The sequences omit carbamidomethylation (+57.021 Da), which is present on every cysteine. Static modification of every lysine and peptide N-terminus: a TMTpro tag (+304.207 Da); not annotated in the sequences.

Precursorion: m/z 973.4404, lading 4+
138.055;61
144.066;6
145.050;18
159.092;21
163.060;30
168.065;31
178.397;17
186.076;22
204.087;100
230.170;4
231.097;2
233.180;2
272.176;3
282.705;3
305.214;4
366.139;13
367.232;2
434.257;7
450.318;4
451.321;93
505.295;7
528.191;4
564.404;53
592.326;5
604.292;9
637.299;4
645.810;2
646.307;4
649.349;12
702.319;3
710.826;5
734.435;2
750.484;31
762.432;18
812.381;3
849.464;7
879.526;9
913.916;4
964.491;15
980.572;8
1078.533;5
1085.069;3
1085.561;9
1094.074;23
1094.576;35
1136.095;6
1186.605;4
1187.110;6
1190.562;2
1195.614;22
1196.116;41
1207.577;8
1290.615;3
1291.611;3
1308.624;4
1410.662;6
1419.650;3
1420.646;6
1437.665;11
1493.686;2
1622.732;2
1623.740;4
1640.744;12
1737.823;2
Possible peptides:
1. EASGLSDN[Glycan:HexNAc2Hex8]ETEWLK via the M+1 peak 90%
Modifications: an N-glycan of composition HexNAc2Hex8 on N8; Elemental formula: C147[13C]14H259N21[15N]4O83; Theoretical neutral mass: 3888.7166 Da; Share of listed intensity explained: 81%; Protein match: Lysophospholipase 1 (PLB1, P39105); Protein's organism: Saccharomyces cerevisiae; Precursor neutral mass: 3889.732 Da (M+1 peak)
Interpreted peaks:
- y1, 451.32
- y2, 564.40
- y2^2, 282.71
- y3, 750.48
- y4, 879.53
- y5, 980.57
- b1, 434.26
- b2, 505.30
- b3, 592.33
- b4, 649.35
- b5, 762.43
- b6, 849.46
- b7, 964.49
- b8, 1078.53
- b9, 1207.58
- b10, 1308.62
- b11, 1437.67
- b12, 1623.74
- y3-NH3^2, 367.23
- b10-H2O, 1290.62
- b11-H2O, 1419.65
- b11-NH3, 1420.65
- a5, 734.44
- HexNAc fragment oxonium, 138.06
- HexNAc fragment oxonium, 144.07
- HexNAc-2H2O oxonium, 168.07
- HexNAc-H2O oxonium, 186.08
- HexNAc oxonium, 204.09
- HexHexNAc oxonium, 366.14
- Hex2HexNAc oxonium, 528.19
- Y0^2, 1094.07
- Y1^2, 1195.61
- internal-ET, 231.10
- immonium W, 159.09
- intact tag, 305.21
- Y0^2 13C, 1094.58
- Y1^2 13C, 1196.12
- b10-H2O 13C, 1291.61

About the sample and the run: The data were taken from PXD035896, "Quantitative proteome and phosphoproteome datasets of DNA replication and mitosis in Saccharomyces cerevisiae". The sample analysed here came from Saccharomyces cerevisiae. Recorded for this sample: strain: W303; material: cells; genotype: wild type; medium: YEPD (yeast extract, peptone, glucose); method: TMT isobaric labelling. Proteins were proteolysed with trypsin. The technique used to fragment the peptides was HCD.